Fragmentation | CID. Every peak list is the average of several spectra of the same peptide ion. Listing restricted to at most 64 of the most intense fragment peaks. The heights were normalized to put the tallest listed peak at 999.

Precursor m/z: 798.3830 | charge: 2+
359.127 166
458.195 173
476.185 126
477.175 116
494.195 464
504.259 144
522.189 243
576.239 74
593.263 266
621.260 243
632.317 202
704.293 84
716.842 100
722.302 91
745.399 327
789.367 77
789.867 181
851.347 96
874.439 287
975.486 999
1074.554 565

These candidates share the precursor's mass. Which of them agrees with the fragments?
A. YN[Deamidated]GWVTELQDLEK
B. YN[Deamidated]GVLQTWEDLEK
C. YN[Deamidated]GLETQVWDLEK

The answer is A. The b and y ions that match come to 11 for A, 2 for B and 2 for C.

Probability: 0.99
Fragment annotation:
int. N[Deamidated]GW: 359.127
int. N[Deamidated]GWV: 458.195
a4: 494.195
y4: 504.259
b4: 522.189
a5: 593.263
b5: 621.260
y5: 632.317
b6-H2O: 704.293
y12++: 716.842
b6: 722.302
y6: 745.399
prec-H2O++: 789.367
b7: 851.347
y7: 874.439
y8: 975.486
y9: 1074.554